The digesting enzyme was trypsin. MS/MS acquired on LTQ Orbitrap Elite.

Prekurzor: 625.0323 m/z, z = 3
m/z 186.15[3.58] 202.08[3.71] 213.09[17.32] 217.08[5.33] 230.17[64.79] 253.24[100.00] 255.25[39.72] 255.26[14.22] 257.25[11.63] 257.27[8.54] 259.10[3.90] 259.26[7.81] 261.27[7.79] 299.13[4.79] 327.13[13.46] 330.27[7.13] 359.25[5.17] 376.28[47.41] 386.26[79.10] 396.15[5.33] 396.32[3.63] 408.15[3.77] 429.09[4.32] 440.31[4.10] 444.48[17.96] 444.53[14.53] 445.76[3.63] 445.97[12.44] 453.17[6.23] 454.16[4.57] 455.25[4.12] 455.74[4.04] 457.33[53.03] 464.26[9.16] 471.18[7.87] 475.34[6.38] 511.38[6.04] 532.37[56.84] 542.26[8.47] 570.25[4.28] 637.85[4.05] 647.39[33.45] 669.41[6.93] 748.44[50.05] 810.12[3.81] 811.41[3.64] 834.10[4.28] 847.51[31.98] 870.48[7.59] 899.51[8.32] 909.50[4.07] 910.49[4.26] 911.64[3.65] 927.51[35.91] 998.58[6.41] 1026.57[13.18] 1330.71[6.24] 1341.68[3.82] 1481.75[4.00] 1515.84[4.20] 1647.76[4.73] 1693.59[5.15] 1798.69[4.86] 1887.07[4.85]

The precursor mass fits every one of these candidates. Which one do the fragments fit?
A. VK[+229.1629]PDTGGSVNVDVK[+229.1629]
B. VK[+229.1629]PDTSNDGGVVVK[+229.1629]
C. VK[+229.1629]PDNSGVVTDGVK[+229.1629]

Select C (VK[+229.1629]PDNSGVVTDGVK[+229.1629]).

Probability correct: 99%
Labelled peaks:
- 230.17: whole tag
- 259.10: NSG internal
- 327.13: PDN internal
- 359.25: y1-NH3
- 376.28: y1
- 440.31: b2-NH3
- 455.25: b7-H2O++
- 455.74: b7-NH3++
- 457.33: b2
- 464.26: b7++
- 471.18: PDNSG internal
- 475.34: y2
- 532.37: y3
- 570.25: PDNSGV internal
- 647.39: y4
- 669.41: b4
- 748.44: y5
- 847.51: y6
- 870.48: b6
- 899.51: a7
- 909.50: b7-H2O
- 910.49: b7-NH3
- 927.51: b7
- 998.58: a8
- 1026.57: b8